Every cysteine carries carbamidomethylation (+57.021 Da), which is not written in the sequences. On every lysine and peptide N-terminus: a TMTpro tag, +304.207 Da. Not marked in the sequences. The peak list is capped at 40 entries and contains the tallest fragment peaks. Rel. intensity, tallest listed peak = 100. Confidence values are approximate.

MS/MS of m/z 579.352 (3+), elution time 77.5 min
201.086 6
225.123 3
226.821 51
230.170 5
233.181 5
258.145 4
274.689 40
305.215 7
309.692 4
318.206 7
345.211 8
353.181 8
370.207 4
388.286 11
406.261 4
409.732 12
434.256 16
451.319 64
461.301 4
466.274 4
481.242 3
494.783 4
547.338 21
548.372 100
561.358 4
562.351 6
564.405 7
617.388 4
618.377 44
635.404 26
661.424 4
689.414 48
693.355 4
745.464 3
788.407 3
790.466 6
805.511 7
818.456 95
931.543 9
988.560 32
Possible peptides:
#1 EIAAELGLSPK: very high
Modifications: only the fixed ones | Formula: C66[13C]14H136N14[15N]4O23 | Calculated monoisotopic mass: 1735.0377 Da | Backbone bonds with an ion: 10 of 10 | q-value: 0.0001 | Precursor neutral mass: 1735.034 Da | Order not shown by the fragments: none
Annotation:
m/z 201.086: internal-AE
m/z 258.145: internal-GLS
m/z 274.689: y2^2
m/z 305.215: tag ion
m/z 309.692: y3-NH3^2
m/z 318.206: y3^2
m/z 406.261: a1
m/z 434.256: b1
m/z 451.319: y1
m/z 547.338: b2
m/z 548.372: y2
m/z 617.388: y3-H2O
m/z 618.377: b3
m/z 635.404: y3
m/z 661.424: a4
m/z 689.414: b4
m/z 790.466: a5
m/z 805.511: y5
m/z 818.456: b5
m/z 931.543: b6
m/z 988.560: b7

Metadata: The protein sample was treated with trypsin for digestion. Instrument: Orbitrap Fusion Lumos.